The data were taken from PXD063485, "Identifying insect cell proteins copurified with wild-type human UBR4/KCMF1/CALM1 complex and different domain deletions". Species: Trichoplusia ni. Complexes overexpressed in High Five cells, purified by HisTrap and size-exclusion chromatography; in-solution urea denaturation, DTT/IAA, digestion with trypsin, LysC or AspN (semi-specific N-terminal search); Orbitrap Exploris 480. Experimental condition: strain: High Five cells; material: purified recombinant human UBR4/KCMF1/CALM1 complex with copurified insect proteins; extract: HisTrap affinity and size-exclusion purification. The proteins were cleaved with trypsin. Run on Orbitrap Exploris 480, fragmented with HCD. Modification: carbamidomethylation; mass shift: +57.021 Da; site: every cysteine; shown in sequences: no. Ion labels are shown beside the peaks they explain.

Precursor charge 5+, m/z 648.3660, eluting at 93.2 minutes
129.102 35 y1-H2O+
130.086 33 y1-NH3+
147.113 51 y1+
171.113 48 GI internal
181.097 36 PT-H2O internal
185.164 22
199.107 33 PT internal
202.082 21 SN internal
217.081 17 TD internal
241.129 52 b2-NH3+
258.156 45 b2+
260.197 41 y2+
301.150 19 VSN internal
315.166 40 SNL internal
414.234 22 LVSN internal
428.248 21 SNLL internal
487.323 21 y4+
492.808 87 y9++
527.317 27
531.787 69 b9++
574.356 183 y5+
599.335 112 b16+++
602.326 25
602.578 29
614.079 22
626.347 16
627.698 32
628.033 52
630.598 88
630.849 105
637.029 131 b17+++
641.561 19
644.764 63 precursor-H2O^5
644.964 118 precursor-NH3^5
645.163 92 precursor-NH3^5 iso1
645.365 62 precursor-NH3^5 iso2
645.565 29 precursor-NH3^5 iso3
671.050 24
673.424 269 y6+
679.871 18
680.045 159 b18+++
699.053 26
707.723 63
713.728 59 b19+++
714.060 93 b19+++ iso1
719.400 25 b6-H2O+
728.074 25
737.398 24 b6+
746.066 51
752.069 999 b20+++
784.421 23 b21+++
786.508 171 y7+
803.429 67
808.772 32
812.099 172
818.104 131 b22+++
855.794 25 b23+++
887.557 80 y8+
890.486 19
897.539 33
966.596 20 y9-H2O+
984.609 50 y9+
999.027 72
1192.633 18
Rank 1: TRPPERVPEPVRPINGIETDPTLVSNLLK [0.99]
Modifications: none; Molecular formula: C143H241N41O44; Calculated mass: 3236.7881 Da; Matched intensity: 77%; Residues whose order the peaks leave open: T1-R2, P3-R6, V7-E9, P10-G16, N26-L27